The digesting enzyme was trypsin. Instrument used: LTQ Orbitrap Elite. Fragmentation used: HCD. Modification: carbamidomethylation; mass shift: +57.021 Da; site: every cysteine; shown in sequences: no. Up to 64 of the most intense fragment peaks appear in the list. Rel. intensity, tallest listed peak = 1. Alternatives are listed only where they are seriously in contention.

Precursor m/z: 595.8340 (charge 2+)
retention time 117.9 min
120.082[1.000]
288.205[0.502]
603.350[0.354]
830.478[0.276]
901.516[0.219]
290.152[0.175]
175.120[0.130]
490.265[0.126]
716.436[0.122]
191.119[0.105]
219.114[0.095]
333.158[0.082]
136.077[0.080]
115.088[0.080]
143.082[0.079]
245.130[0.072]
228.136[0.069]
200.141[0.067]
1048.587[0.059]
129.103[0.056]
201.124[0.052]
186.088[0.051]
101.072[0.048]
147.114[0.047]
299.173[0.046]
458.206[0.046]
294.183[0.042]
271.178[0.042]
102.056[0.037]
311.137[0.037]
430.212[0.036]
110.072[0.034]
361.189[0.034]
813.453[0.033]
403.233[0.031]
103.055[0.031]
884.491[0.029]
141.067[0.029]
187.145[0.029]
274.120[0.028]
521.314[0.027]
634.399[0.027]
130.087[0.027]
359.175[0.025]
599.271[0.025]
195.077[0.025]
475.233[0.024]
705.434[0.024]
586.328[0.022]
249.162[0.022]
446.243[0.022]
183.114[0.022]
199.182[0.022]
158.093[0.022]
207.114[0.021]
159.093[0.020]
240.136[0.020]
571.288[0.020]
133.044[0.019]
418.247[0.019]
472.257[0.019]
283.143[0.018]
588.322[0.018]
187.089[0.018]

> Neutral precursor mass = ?
The neutral mass is 1189.653 Da, from (m/z − 1.00728) × 2.

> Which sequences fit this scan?
AAFANIISDLR 99%

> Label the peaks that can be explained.
a2 115.088, immonium F 120.082, b2 143.082, y1-NH3 158.093, y1 175.120, int(IS-H2O) 183.114, int(AN) 186.088, int(AF-CO) 191.119, int(NI-CO) 200.141, int(IS) 201.124, int(AF) 219.114, int(NI) 228.136, y2-NH3 271.178, y2 288.205, b3 290.152, int(ANI) 299.173, int(FAN) 333.158, b4 361.189, y3 403.233, int(FANI) 446.243, b5-NH3 458.206, y4-H2O 472.257, b5 475.233, y4 490.265, b6-NH3 571.288, y5-NH3 586.328, b6 588.322, y5 603.350, y6 716.436, y7-NH3 813.453, y7 830.478, y8-NH3 884.491, y8 901.516, y9 1048.587

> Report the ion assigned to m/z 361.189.
m/z 361.189 = b4; the first 4 residues (AAFA), charge 1+.

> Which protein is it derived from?
Mitochondrial escape protein 2 (PRP13, Q5A061), residues 775 to 785; number of other genes with the same peptide: 1.